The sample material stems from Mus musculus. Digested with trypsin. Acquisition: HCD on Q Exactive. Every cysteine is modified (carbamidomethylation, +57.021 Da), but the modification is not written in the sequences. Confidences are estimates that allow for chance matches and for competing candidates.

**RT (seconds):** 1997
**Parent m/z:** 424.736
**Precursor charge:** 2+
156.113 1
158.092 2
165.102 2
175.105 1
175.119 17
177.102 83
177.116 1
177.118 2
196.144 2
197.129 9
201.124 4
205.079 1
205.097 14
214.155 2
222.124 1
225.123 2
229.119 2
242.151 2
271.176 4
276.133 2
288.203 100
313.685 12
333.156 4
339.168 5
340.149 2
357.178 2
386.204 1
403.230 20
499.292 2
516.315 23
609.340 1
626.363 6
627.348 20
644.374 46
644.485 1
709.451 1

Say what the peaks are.
158.092 y1-17; 175.119 y1; 177.102 a2; 201.124 int LD-28; 205.097 b2; 214.155 int QL-28; 229.119 int LD; 242.151 int QL; 271.176 y2-17; 276.133 int FQ; 288.203 y2; 313.685 y5-18^2; 333.156 b3; 357.178 int QLD; 386.204 y3-17; 403.230 y3; 499.292 y4-17; 516.315 y4; 626.363 y5-18; 627.348 y5-17; 644.374 y5

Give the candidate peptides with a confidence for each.
GFQLDIR
Certainty: 99%

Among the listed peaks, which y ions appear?
y1, y2, y3, y4 and y5.

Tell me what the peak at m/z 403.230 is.
The ion at m/z 403.230 is y3, corresponding to the last 3 residues (DIR), charge 1+.

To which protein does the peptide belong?
Fibrillin-1 (Fbn1, Q61554), residues 481 to 487.